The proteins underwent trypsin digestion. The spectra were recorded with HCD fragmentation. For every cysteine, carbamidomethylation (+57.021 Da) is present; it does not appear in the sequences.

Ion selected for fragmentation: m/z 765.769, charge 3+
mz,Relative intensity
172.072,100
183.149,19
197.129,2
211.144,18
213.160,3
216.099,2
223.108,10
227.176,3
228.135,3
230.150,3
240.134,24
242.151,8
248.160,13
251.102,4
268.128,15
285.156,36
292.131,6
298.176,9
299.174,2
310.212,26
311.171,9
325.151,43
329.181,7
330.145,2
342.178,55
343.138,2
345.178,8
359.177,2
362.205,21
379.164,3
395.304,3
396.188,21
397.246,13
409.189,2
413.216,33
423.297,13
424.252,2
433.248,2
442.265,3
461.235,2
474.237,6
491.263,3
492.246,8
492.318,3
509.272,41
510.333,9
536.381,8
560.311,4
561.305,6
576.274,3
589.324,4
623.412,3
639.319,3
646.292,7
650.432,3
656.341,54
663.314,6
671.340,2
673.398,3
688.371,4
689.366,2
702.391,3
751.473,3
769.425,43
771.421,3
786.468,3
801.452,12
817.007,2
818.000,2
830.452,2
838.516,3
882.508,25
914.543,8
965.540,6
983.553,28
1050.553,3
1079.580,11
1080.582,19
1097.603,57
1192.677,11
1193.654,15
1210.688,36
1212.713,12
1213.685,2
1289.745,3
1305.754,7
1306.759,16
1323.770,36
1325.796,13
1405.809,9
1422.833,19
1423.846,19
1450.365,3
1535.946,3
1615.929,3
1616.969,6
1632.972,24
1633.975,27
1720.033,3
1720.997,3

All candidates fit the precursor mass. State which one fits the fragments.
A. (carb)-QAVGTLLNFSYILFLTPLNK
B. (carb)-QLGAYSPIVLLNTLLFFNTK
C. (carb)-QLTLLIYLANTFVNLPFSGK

Option: B; peptide: (carb)-QLGAYSPIVLLNTLLFFNTK. The b and y ions that match come to 2 for A, 18 for B and 2 for C.

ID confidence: 0.90
Marked peaks:
b1 172.072
PI-28 internal 183.149
PI internal 211.144
IV internal 213.160
NT internal 216.099
YS-28 internal 223.108
LL internal 227.176
LN internal 228.135
y2-18 230.150
LGA internal 242.151
y2 248.160
YS internal 251.102
b2-17 268.128
b2 285.156
GAY internal 292.131
SPI internal 298.176
PIV internal 310.212
LNT-18 internal 311.171
b3-17 325.151
LNT internal 329.181
b3 342.178
y3-17 345.178
y3 362.205
GAYS internal 379.164
b4-17 396.188
SPIV internal 397.246
FFN internal 409.189
b4 413.216
PIVL internal 423.297
y7-17^2 433.248
LLNT internal 442.265
y4-18 491.263
y4-17 492.246
y4 509.272
PIVLL internal 536.381
b5 576.274
y5-17 639.319
b6-17 646.292
y5 656.341
b6 663.314
y6 769.425
y7 882.508
y8-18 965.540
y8 983.553
y9-18 1079.580
y9-17 1080.582
y9 1097.603
y10-18 1192.677
y10-17 1193.654
y10 1210.688
y11-18 1305.754
y11 1323.770
y12-17 1405.809
y12 1422.833
y12+i 1423.846
y14 1632.972
y14+i 1633.975